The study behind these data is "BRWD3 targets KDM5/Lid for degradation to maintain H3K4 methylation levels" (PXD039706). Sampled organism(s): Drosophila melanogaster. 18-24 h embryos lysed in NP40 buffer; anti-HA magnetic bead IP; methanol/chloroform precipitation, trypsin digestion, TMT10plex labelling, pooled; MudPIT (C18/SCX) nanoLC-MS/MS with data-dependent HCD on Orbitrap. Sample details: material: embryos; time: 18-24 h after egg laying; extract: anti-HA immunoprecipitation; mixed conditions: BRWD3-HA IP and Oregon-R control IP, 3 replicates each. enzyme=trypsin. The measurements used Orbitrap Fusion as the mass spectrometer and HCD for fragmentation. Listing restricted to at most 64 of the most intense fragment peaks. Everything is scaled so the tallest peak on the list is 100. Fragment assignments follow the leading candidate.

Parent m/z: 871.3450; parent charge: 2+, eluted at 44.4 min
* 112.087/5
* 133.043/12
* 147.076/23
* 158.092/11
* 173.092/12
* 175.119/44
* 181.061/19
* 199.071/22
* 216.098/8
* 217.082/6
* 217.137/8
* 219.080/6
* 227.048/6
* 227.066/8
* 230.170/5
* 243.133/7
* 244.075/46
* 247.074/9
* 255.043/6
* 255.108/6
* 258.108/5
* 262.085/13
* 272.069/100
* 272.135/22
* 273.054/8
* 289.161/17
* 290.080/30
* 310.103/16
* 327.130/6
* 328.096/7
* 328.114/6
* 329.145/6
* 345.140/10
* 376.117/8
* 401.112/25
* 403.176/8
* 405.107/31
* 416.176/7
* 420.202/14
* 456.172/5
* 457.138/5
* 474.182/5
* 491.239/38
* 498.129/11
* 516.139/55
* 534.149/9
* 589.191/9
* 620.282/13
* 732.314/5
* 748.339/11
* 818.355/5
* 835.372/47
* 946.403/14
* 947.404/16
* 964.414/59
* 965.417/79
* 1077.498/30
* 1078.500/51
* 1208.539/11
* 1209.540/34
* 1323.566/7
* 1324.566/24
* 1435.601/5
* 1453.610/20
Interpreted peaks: b2-H2O (272.069) | y8 (964.414) | b4-H2O (516.139) | y7 (835.372) | y1 (175.119) | y4 (491.239) | internal C[Carbamidomethyl]ED (405.107) | b2 (290.080) | y9 (1077.498) | b3-H2O (401.112) | y2-NH3 (272.135) | internal ES-H2O (199.071) | y2 (289.161) | y8-H2O M+1 (947.404) | y8-H2O (946.403) | y3 (420.202) | a2 (262.085) | y5 (620.282) | imm. C(cam) (133.043) | y6 (748.339) | y10 (1208.539) | y1-NH3 (158.092) | internal ESQ (345.140) | b4 (534.149) | internal DM (247.074) | y3-NH3 (403.176) | internal EDM (376.117) | internal SQ (216.098) | internal IE (243.133) | y11 (1323.566) | internal SQEA (416.176) | internal DM-CO (219.080) | internal ES (217.082) | internal ESQ-H2O (327.130) | internal QEA (329.145) | imm. R-NH3 (112.087) | internal QE (258.108) | internal ESQE (474.182)
Assignment: EC[Carbamidomethyl]EDMIESQEAMNR - very strong
Mods: carbamidomethylation on C2; Chemical formula: C66H108N20O29S3; Matched intensity: 64%; Bond coverage: 12 of 13; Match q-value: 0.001; Measured neutral mass: 1740.675 Da